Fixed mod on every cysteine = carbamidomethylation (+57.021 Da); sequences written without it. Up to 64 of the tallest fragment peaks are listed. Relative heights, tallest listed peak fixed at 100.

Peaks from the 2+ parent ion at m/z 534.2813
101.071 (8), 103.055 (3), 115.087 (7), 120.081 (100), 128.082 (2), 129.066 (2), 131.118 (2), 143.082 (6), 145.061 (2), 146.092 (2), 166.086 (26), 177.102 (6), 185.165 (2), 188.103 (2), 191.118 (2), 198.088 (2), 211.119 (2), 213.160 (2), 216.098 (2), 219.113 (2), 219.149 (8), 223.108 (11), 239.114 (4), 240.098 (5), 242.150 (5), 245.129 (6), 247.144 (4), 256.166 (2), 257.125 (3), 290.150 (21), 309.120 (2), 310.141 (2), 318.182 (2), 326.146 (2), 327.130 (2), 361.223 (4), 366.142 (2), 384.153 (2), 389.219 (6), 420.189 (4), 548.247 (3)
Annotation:
ion	m/z
y1 +F	166.086
y2 +G	223.108
y3 +S	310.141
b2 +AA	143.082
b3 +F	290.150
b4 +V	389.219
y4-H2O	420.189
y5-H2O	548.247
a2	115.087
a4	361.223
internal SG	145.061
internal VI-CO	185.165
internal QS-CO	188.103
internal AF-CO	191.118
internal QS-H2O	198.088
internal VI	213.160
internal QS	216.098
internal AF	219.113
internal FV-CO	219.149
internal IQ	242.150
internal FV	247.144
internal QQ	257.125
internal AFV	318.182
immonium Q	101.071
immonium F	120.081
Best hit: AAFVIQQSGF (99%)
Monoisotopic mass: 1066.5447 Da; Mass error: +3.1 ppm; Intensity explained: 84%; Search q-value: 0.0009; Protein: Collagen alpha-1(XII) chain (Col12a1, Q60847); Residues: 2446-2455; Precursor neutral mass: 1066.548 Da; Cleavage: one end was not made by the enzyme; Order not shown by the fragments: I5-Q7

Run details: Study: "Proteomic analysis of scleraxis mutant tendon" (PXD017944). Sample source (organism): Mus musculus. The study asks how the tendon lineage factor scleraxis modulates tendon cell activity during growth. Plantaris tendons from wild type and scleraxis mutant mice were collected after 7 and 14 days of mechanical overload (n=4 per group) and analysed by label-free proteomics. Recorded for this sample: material: plantaris tendon; genotype: wild type; treatment: mechanical overload; time: 14 days overload; extract: 4 M guanidine-HCl soluble fraction. The digestion used trypsin. Acquisition instrument: Q Exactive.